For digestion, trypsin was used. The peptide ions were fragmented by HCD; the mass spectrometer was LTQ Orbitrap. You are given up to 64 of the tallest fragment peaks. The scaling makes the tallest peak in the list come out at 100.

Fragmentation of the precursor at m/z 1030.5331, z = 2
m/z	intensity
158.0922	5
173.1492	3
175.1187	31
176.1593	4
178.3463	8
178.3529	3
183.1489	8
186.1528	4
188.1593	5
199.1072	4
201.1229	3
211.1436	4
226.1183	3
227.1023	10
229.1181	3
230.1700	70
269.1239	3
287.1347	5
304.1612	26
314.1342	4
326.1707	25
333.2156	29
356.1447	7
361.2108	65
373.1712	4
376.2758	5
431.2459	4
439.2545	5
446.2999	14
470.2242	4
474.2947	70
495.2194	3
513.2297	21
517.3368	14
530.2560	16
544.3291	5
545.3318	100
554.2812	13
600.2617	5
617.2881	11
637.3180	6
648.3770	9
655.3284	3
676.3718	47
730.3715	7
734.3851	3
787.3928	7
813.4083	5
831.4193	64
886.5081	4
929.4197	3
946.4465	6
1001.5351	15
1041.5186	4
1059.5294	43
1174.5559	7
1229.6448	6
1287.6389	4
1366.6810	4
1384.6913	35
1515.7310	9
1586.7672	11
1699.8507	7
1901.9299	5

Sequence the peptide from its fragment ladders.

Converting the precursor at m/z 1030.5331 (2+) to neutral mass gives 2059.052 Da.

Stepping through the y ions from the C-terminus, beginning from water plus a proton (19.018):
y1 175.1187: +156.1009 = R
y2 304.1612: +129.0425 = E
y4 530.2560: +226.0948 = a mass that would fit E + P
y5 617.2881: +87.0321 = S
y6 730.3715: +113.0834 = L/I
y7 831.4193: +101.0478 = T
y8 946.4465: +115.0272 = D
y9 1059.5294: +113.0829 = L/I
y10 1174.5559: +115.0265 = D
y11 1287.6389: +113.0830 = L/I
y12 1384.6913: +97.0524 = P
y13 1515.7310: +131.0397 = M
y14 1586.7672: +71.0362 = A
y15 1699.8507: +113.0835 = L/I
From the last y ion to the intact peptide (MH+): 360.21 = M with the terminal +229.16

b ladder from the N-terminus, baseline proton = 1.007:
b1 361.2108: +360.2035 = M with the terminal +229.16
b2 474.2947: +113.0839 = L/I
b3 545.3318: +71.0371 = A
b4 676.3718: +131.0400 = M
b6 886.5081: +210.1363 = a mass that would fit L/I + P
b7 1001.5351: +115.0270 = D
b9 1229.6448: +228.1097 = a mass that would fit D + L/I, or E + V, or M + P

Partial sequence: (+229.16)-MLAMPLDLDTLS[gap 226.0948]ER. L stands for leucine or isoleucine, which have the same mass.

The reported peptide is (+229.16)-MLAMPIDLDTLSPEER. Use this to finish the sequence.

PE weighs 226.095, for the gap of 226.0948.
Calculated mass 2059.053 Da; observed 2059.052 Da.

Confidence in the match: confident, 99%
Explained peaks: 158.0922: y1-NH3, 175.1187: y1, 183.1489: internal PI-CO, 199.1072: internal PE-CO, 201.1229: internal LS, 211.1436: internal PI, 227.1023: internal PE, 229.1181: internal ID, 230.1700: cleaved tag, 287.1347: y2-NH3, 304.1612: y2, 314.1342: internal SPE, 326.1707: internal PID, 333.2156: a1, 356.1447: internal PEE, 361.2108: b1, 439.2545: internal PIDL, 446.2999: a2, 474.2947: b2, 513.2297: y4-NH3, 517.3368: a3, 530.2560: y4, 545.3318: b3, 554.2812: internal PIDLD, 600.2617: y5-NH3, 617.2881: y5, 648.3770: a4, 655.3284: internal PIDLDT, 676.3718: b4, 730.3715: y6, 813.4083: y7-H2O, 831.4193: y7, 886.5081: b6, 929.4197: y8-NH3, 946.4465: y8, 1001.5351: b7, 1041.5186: y9-H2O, 1059.5294: y9, 1174.5559: y10, 1229.6448: b9, 1287.6389: y11, 1366.6810: y12-H2O, 1384.6913: y12, 1515.7310: y13, 1586.7672: y14, 1699.8507: y15